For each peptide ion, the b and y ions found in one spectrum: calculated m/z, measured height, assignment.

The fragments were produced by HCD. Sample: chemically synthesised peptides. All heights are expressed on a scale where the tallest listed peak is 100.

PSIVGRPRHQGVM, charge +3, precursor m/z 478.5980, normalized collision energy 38
150.058  8% <y1>; 185.092  10% <b2>;
249.127  1% <y2>; 298.176  2% <b3>;
434.207  1% <y4>; 519.275  6% <y9²⁺>;
568.809  18% <y10²⁺>; 571.266  4% <y5>;
593.334  6% <b11²⁺>; 625.351  27% <y11²⁺>;
668.867  100% <y12²⁺>; 824.420  11% <y7>

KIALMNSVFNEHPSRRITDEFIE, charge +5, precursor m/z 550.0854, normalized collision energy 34
148.060  100% <y1>; 242.186  6% <b2>;
261.145  12% <y2>; 313.223  7% <b3>;
379.715  3% <b7²⁺>; 426.307  33% <b4>;
557.348  12% <b5>; 671.391  4% <b6>;
681.854  2% <y11²⁺>; 737.388  2% <b19³⁺>;
750.384  3% <y12²⁺>; 758.423  5% <b7>;
780.402  9% <b20³⁺>; 814.905  1% <y13²⁺>;
829.425  4% <b21³⁺>; 871.926  7% <y14²⁺>;
873.439  2% <y22³⁺>; 945.461  9% <y15²⁺>;
994.995  2% <y16²⁺>

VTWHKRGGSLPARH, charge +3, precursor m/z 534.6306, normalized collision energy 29
156.077  14% <y1>; 201.123  16% <b2>;
240.638  8% <y4²⁺>; 404.732  4% <b6²⁺>;
461.754  8% <b8²⁺>; 475.768  13% <y9²⁺>;
480.268  31% <y4>; 505.270  9% <b9²⁺>;
524.262  5% <b4>; 539.815  56% <y10²⁺>;
561.812  13% <b10²⁺>; 593.352  3% <y5>;
608.344  79% <y11²⁺>; 652.357  3% <b5>;
680.384  3% <y6>; 701.384  100% <y12²⁺>;
723.907  6% <b13²⁺>; 751.908  38% <y13²⁺>;
794.427  4% <y8>; 922.501  3% <b8>